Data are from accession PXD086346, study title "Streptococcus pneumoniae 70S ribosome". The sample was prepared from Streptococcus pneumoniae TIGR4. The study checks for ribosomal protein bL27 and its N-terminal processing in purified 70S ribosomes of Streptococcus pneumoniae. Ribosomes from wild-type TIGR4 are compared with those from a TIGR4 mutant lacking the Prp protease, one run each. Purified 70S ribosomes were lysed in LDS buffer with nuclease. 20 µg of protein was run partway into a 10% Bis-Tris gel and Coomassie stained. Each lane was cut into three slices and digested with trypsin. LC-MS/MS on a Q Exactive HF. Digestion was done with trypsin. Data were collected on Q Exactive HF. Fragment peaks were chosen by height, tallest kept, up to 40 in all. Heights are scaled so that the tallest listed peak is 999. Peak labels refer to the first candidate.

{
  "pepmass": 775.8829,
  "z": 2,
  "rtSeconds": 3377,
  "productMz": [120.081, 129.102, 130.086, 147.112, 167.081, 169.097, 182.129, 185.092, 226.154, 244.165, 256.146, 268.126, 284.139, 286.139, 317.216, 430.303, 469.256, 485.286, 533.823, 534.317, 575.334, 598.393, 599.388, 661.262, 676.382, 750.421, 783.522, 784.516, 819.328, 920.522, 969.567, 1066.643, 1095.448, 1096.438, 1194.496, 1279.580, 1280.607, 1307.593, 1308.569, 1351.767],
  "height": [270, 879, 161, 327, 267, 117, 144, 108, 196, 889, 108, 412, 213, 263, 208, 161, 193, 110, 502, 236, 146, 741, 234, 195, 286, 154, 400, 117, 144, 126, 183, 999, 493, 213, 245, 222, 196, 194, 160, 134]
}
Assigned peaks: 147.112: y1; 244.165: y2; 661.262: b5; 819.328: b7; 1095.448: b9; 1194.496: b10; 1307.593: b11; 129.102: y1-H2O; 130.086: y1-NH3; 226.154: y2-H2O; 120.081: F immonium
Hits:
  RMEEDGTFEVLPK | 99%
PTMs: none
Theoretical neutral mass: 1549.7446 Da
Precursor error: +4.3 ppm
Intensity explained: 35%
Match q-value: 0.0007
Source protein: Small ribosomal subunit protein uS2 (rpsB, Q97N56)
Neutral mass: 1549.751 Da
Residues whose order the peaks leave open: R1-D5, G6-T7, F8-E9
Looks chimeric with: KAPSTPWGKPALGLK, charge 2, m/z 775.96; its peaks: 317.216: y3; 430.303: y4; 598.393: y6; 1066.643: y10; 1351.767: y13